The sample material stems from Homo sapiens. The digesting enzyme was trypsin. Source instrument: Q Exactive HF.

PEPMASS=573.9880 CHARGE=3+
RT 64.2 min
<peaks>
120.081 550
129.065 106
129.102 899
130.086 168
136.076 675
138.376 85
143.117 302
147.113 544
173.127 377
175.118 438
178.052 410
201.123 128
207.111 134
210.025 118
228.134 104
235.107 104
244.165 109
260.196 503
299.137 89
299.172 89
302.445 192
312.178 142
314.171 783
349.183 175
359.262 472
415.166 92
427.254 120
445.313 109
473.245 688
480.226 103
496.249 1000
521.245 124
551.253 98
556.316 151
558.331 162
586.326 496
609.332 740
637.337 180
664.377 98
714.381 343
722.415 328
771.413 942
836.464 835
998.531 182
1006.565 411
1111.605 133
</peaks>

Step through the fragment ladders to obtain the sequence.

With a charge of 3+, the precursor at m/z 573.9880 amounts to 1718.942 Da as a neutral molecule.

y ions read from the C-terminal end; the starting point is water plus a proton (19.018):
y1 175.118: +156.100 = R
y3 349.183: +174.065 = tentatively S + S
y4 496.249: +147.066 = F
y5 609.332: +113.083 = L/I
y6 722.415: +113.083 = L/I
y7 836.464: +114.049 = N
y9 1006.565: +170.101 = possibly A + V, or G + L/I (order not shown)
How far from the last y ion to MH+? 713.38 = a gap of unknown composition

b ladder (N-terminus first), start = proton (1.007):
b 473.245: +472.238 = a gap of unknown composition
b 586.326: +113.081 = L/I
b 714.381: +128.055 = Q
b 771.413: +57.032 = G
b 998.531: +227.118 = possibly L/I + N, or Q + V (order not shown)
b 1111.605: +113.074 = L/I

b 771.413 plus y 836.464 differs from the neutral mass plus two protons by 113.08 = L/I

Reading, N- to C-terminus: <472.238>LQGLNLLF<174.065>R (unresolved stretches are given as masses). L stands for leucine or isoleucine, which have the same mass.

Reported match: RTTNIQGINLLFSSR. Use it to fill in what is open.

472.238 = RTTN (calculated 472.239)
174.065 = SS (calculated 174.064)
The whole peptide comes to 1718.943 Da, against 1718.942 measured.

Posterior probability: 99%
Peak assignments: 175.118 [y_1]; 349.183 [y_3]; 496.249 [y_4]; 609.332 [y_5]; 722.415 [y_6]; 836.464 [y_7]; 1006.565 [y_9]; 473.245 [b_4]; 586.326 [b_5]; 714.381 [b_6]; 771.413 [b_7]; 998.531 [b_9]; 1111.605 [b_10]; 556.316 [b_10++]; 558.331 [a_5]; 207.111 [internal-FS-CO]; 228.134 [internal-NI]; 235.107 [internal-FS]; 299.172 [internal-IQG]; 120.081 [imm. F]